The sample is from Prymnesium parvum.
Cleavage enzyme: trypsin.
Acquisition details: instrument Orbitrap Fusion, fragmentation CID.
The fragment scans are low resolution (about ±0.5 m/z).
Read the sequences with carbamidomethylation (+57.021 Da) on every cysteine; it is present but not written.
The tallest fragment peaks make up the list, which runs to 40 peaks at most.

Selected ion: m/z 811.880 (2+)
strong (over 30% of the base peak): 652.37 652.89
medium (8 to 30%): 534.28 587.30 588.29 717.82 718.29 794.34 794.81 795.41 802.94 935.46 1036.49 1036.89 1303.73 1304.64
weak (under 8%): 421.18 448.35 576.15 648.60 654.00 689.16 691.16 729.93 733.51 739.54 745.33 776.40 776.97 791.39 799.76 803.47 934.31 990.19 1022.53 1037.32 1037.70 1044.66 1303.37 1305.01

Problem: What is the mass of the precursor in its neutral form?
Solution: 1621.745 Da, i.e. (m/z − 1.00728) × 2.

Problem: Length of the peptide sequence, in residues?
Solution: Length: 15 residues.

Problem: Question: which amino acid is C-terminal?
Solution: The residue is lysine (K).

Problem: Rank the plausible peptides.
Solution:
#1 GMMPGITDMLQDVSK (prob. 0.99)

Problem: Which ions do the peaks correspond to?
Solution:
448.35  y4
576.15  y5
587.30  b6
652.37  y12++
717.82  y13++
802.94  parent-H2O++
934.31  b9
935.46  y8
1036.49  y9
1303.73  y12
1304.64  y12 iso1

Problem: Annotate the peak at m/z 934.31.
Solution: At m/z 934.31: b9, corresponding to the first 9 residues (GMMPGITDM), charge 1+.